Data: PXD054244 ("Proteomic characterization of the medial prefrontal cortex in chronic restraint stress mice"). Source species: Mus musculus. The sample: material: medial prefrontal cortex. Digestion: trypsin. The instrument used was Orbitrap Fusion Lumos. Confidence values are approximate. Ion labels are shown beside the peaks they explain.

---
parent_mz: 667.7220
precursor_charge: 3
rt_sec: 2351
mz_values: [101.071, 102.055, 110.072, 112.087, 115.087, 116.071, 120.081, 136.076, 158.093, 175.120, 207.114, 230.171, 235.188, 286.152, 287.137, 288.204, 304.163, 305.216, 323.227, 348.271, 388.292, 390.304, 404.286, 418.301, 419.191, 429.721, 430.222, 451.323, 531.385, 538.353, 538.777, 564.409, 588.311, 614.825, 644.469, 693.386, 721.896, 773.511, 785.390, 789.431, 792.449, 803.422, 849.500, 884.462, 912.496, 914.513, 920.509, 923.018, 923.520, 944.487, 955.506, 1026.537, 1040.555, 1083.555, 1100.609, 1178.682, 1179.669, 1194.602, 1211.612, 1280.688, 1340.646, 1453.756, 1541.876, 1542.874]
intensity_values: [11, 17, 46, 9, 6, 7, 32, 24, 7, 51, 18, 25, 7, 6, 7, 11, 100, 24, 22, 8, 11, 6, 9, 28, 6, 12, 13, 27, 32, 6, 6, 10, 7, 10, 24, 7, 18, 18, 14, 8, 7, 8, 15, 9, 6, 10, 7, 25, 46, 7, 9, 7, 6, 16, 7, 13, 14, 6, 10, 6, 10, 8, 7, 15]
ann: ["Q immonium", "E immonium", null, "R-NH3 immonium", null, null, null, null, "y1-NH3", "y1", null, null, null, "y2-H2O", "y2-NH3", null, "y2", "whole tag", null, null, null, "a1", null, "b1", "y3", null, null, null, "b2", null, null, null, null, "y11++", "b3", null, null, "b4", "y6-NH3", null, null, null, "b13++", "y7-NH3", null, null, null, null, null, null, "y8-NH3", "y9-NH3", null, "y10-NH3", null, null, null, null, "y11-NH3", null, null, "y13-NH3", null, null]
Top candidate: (+304.21)-LLLEQGAAVNLRDER (prob. 99%)
Mods: a TMTpro tag on the N-terminus
Error: +5.1 ppm
Bond coverage: 7 of 14
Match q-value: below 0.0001
Source protein: Ankyrin repeat domain-containing protein 63 (Ankrd63, A2ARS0)
Position in protein: 69-83
Taxon: Mus musculus
Precursor neutral mass: 2000.144 Da
Order not fixed by the main ion series: Q5-R12